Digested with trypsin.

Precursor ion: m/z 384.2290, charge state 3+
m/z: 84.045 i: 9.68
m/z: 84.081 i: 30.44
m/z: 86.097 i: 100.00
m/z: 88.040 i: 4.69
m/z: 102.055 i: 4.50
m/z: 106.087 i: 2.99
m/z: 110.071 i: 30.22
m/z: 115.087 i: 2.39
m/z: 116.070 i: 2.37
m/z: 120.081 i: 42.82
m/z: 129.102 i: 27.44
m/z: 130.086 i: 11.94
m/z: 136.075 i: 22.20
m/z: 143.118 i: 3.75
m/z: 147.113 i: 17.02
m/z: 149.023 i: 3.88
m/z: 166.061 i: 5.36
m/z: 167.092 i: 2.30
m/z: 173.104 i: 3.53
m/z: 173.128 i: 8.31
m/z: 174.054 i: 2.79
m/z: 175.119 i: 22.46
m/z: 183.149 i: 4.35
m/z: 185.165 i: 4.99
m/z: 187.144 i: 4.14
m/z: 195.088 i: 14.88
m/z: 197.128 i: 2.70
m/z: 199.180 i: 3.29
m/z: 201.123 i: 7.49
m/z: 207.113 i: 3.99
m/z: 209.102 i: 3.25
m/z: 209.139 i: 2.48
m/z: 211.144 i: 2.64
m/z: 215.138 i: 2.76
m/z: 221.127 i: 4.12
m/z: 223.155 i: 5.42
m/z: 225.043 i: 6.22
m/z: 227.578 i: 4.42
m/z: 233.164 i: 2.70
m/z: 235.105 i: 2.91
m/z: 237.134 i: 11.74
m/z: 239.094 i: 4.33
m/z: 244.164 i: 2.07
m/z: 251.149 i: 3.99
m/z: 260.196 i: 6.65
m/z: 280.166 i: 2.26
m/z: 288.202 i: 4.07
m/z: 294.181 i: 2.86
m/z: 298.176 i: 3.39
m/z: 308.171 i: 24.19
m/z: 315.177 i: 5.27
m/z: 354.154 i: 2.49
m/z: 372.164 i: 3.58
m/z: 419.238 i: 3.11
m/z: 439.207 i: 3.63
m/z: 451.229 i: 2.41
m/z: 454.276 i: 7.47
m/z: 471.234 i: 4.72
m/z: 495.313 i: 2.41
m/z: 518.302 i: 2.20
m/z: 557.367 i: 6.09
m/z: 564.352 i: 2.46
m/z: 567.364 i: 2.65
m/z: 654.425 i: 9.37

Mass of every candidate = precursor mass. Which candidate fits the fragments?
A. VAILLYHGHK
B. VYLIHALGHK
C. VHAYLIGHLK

Choose C, VHAYLIGHLK. Match counts for b and y ions: 1 for A, 2 for B and 7 for C.

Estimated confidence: confident
Identified fragments:
y1 +K: 147.113
y2 +L: 260.196
y4 +GH: 454.276
y5 +I: 567.364
b2 +VH: 237.134
b3 +A: 308.171
b4 +Y: 471.234
y1-H2O: 129.102
y1-NH3: 130.086
a2: 209.139
int(GH-CO): 167.092
int(GH): 195.088
int(AY-CO): 207.113
int(HA): 209.102
int(HL-CO): 223.155
int(AY): 235.105
int(HL): 251.149
int(HAY): 372.164
immonium K-NH3: 84.081
immonium L/I: 86.097
immonium H: 110.071
immonium Y: 136.075